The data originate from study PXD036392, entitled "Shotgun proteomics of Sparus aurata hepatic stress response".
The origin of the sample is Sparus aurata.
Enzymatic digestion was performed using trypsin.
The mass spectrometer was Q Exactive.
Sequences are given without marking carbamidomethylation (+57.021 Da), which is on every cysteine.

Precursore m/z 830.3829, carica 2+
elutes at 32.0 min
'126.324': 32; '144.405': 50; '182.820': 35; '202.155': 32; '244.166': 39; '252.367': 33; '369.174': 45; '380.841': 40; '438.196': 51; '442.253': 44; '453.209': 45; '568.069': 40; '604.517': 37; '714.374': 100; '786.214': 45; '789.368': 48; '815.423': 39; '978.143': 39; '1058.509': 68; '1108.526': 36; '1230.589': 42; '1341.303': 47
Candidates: {"WDQTADQTPSNATPK": "90%"}
Monoisotopic mass: 1658.7536 Da | Precursor mass error: -1.4 ppm | Matched intensity: 29% | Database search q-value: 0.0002 | Protein: Splicing factor 3B subunit 1 (SF3B1, A0A671YK81) | Protein positions: 201-215 | Species: Sparus aurata | Observed mass: 1658.751 Da | Residues the ladder does not order: W1-Q3, T4-A5, D6-Q7, P9-T13, P14-K15
Marked peaks: 244.17 y2, 714.37 y7, 815.42 y8, 1058.51 y10, 1230.59 y12